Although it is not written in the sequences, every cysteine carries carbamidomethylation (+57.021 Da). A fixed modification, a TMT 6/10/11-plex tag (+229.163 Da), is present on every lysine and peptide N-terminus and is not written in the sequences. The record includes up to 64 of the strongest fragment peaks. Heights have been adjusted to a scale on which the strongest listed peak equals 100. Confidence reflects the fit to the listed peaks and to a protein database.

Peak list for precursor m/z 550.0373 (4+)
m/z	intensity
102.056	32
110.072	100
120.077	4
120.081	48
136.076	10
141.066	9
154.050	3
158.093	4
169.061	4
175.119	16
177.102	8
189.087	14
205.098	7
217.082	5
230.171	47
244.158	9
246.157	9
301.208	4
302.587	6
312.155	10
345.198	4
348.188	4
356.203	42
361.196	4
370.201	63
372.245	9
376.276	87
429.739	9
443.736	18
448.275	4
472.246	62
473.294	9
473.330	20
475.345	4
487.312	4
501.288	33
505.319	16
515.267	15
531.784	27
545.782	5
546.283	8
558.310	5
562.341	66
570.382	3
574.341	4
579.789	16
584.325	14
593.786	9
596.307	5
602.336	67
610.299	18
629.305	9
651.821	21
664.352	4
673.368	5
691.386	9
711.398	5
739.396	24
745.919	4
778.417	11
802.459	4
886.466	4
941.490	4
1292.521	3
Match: AAETHFGFETVSEGEK
Assignment confidence: firm
Other possibilities: n/a
Elemental formula: C92[13C]8H151N21[15N]2O32 | Monoisotopic mass: 2196.1105 Da | Error: +4.4 ppm | Matched intensity: 75% | Residues the ladder does not order: T10-V11
Annotation:
102.056	32	immonium E
110.072	100	immonium H
120.077	4	unknown
120.081	48	immonium F
136.076	10	unknown
141.066	9	unknown
154.050	3	unknown
158.093	4	unknown
169.061	4	unknown
175.119	16	unknown
177.102	8	internal FG-CO
189.087	14	internal SE-CO
205.098	7	internal FG
217.082	5	internal SE
230.171	47	tag ion
244.158	9	y2-H2O(2+)
246.157	9	unknown
301.208	4	b1
302.587	6	unknown
312.155	10	unknown
345.198	4	unknown
348.188	4	unknown
356.203	42	unknown
361.196	4	b5-H2O(2+)
370.201	63	b5(2+)
372.245	9	b2
376.276	87	y1
429.739	9	unknown
443.736	18	b6(2+)
448.275	4	unknown
472.246	62	b7(2+)
473.294	9	a3
473.330	20	unknown
475.345	4	unknown
487.312	4	y2-H2O
501.288	33	b3
505.319	16	y2
515.267	15	unknown
531.784	27	unknown
545.782	5	b8(2+)
546.283	8	unknown
558.310	5	unknown
562.341	66	y3
570.382	3	unknown
574.341	4	a4
579.789	16	unknown
584.325	14	b4-H2O
593.786	9	unknown
596.307	5	unknown
602.336	67	b4
610.299	18	b9(2+)
629.305	9	unknown
651.821	21	b10-H2O(2+)
664.352	4	unknown
673.368	5	y4-H2O
691.386	9	y4
711.398	5	a5
739.396	24	b5
745.919	4	unknown
778.417	11	y5
802.459	4	unknown
886.466	4	b6
941.490	4	unknown
1292.521	3	unknown

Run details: The sample was taken from Mus musculus. Gastrocnemius or tibialis anterior lysed in SDC, trypsin digested, TMT 10-plex labeled, high-pH fractionated into 12 fractions; nanoLC (EASY-nLC 1000, C18, 90 min gradient) on Q Exactive HF, HCD. Sample conditions: material: skeletal muscle. Proteolytic enzyme: trypsin. Instrument for these spectra: Q Exactive HF.